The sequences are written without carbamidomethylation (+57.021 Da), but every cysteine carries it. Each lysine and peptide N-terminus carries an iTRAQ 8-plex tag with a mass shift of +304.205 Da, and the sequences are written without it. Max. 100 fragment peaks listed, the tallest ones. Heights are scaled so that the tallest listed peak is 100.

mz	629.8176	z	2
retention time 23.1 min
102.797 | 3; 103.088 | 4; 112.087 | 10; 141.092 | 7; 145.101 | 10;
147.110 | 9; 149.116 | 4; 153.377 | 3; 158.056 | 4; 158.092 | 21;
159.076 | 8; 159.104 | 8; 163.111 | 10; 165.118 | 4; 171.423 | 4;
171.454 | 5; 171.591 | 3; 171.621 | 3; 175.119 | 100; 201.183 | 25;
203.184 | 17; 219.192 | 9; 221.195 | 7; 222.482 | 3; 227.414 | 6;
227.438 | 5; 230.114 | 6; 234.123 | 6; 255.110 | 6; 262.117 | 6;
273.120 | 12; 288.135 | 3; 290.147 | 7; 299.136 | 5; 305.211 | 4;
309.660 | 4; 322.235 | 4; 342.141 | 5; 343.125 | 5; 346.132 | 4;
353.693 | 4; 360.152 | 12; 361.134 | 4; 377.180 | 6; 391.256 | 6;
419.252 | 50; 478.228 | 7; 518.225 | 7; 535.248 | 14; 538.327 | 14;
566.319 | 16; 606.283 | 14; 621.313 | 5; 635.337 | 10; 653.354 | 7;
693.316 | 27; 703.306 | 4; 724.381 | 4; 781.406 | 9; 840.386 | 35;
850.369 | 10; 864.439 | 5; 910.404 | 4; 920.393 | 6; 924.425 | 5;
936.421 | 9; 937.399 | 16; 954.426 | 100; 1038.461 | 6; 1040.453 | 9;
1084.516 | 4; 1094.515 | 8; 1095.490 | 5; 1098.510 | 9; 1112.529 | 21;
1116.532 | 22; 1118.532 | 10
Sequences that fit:
#1 NFSAGTSDR (confidence 99%)
Error: -4.0 ppm | Share of listed intensity explained: 49% | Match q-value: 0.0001 | Precursor neutral mass: 1257.621 Da | Order not fixed by the main ion series: none
Annotation: Imm-R-NH3 = 112.09, y1-NH3 = 158.09, int. SA = 159.08, y1 = 175.12, int. AGT = 230.11, y2-NH3 = 273.12, y2 = 290.15, intact tag = 305.21, y3-NH3 = 360.15, int. GTSD = 361.13, y3 = 377.18, a1 = 391.26, b1 = 419.25, y4 = 478.23, y5-NH3 = 518.23, y5 = 535.25, a2 = 538.33, b2 = 566.32, y6 = 606.28, parent-NH3²⁺ = 621.31, b3-H2O = 635.34, b3 = 653.35, y7 = 693.32, b4 = 724.38, b5 = 781.41, y8 = 840.39, b6-H2O = 864.44, b8 = 1084.52

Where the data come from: The biological material was derived from Capra hircus. The sample: strain: Anhui white goat; material: ovary; itraq mix: prepubertal and pubertal ovaries. Proteins were proteolysed with trypsin. Note that the instrument was Q Exactive HF.